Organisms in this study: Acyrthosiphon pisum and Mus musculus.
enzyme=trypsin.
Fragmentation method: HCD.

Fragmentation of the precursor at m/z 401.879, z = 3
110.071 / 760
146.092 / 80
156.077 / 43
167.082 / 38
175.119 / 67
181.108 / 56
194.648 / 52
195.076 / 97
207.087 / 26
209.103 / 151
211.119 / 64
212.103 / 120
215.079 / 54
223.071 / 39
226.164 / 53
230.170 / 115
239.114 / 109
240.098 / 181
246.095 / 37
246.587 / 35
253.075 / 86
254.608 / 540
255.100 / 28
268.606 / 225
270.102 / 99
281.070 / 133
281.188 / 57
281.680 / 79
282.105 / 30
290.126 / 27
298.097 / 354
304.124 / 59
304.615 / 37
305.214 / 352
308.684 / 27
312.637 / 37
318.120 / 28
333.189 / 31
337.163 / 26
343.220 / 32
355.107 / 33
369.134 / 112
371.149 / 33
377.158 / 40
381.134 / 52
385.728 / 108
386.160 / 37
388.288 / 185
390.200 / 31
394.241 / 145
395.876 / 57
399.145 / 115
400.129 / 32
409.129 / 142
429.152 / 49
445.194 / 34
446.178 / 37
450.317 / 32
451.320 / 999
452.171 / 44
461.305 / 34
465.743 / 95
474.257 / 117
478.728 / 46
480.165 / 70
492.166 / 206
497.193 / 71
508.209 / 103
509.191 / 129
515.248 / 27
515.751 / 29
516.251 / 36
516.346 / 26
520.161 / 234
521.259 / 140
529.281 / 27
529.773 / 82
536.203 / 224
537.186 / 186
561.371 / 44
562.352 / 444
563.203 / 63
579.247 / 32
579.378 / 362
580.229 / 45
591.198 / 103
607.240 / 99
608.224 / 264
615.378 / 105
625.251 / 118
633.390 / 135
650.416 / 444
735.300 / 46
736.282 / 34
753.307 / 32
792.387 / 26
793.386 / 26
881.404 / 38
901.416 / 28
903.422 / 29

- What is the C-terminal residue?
  K (lysine).

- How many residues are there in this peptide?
  The peptide has 7 residues.

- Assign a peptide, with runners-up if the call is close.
  * QQC(cam)HAQK(tmtpro) - confident, 99%

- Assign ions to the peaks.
  imm(H) (110.07), int HA-CO (181.11), int HA (209.10), y1^2 (226.16), b2-H2O (239.11), b2-NH3 (240.10), b4-H2O^2 (268.61), int C(cam)H-CO (270.10), y2-NH3^2 (281.68), int C(cam)H (298.10), b5-H2O^2 (304.12), b5-NH3^2 (304.62), cleaved tag (305.21), int HAQ (337.16), int C(cam)HA (369.13), b6^2 (377.16), y4-NH3^2 (385.73), y4^2 (394.24), precursor-H2O^3 (395.88), b3-H2O (399.15), b3-NH3 (400.13), y1 (451.32), y5-NH3^2 (465.74), y5^2 (474.26), int QC(cam)HA (497.19), y6-NH3^2 (529.77), b4-H2O (536.20), b4-NH3 (537.19), y2-H2O (561.37), y2-NH3 (562.35), y2 (579.38), b5-H2O (607.24), b5-NH3 (608.22), b5 (625.25), y3-NH3 (633.39), y3 (650.42), b6-H2O (735.30), b6-NH3 (736.28), b6 (753.31)

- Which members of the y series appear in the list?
  y1, y2, y3, y4 and y5.